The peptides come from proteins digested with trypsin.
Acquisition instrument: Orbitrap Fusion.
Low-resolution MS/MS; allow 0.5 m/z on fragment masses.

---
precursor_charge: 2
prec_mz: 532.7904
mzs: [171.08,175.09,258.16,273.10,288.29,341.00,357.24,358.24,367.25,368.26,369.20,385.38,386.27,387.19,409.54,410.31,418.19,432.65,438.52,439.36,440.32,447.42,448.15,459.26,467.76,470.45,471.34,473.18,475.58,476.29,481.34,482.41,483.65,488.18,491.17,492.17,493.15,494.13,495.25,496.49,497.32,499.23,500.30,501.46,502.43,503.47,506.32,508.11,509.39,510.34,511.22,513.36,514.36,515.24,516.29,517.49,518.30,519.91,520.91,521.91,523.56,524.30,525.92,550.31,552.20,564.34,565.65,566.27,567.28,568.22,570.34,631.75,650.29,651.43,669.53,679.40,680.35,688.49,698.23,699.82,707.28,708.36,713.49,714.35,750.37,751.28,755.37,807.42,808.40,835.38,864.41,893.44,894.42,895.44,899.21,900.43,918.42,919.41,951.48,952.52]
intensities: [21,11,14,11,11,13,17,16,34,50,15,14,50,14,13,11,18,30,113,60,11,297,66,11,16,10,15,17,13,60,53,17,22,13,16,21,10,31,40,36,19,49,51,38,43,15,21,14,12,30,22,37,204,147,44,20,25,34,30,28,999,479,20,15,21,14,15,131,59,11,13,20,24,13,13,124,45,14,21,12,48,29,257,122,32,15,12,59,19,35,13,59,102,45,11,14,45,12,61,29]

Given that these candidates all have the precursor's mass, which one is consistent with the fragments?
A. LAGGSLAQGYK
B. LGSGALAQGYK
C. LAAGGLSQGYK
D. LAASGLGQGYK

Answer: B (LGSGALAQGYK).

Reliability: 99%
Peak assignments: b2 at 171.08 | y3 at 367.25 | b5-H2O at 368.26 | b5-H2O+i at 369.20 | b5 at 386.27 | b5+i at 387.19 | b6-H2O at 481.34 | b6-H2O+i at 482.41 | y4 at 495.25 | b6 at 499.23 | precursor-H2O^2 at 523.56 | y5 at 566.27 | y5+i at 567.28 | y6 at 679.40 | y7 at 750.37 | y7+i at 751.28 | y8 at 807.42 | y8+i at 808.40 | y9 at 894.42 | y9+i at 895.44 | b10 at 918.42 | b10+i at 919.41 | y10 at 951.48 | y10+i at 952.52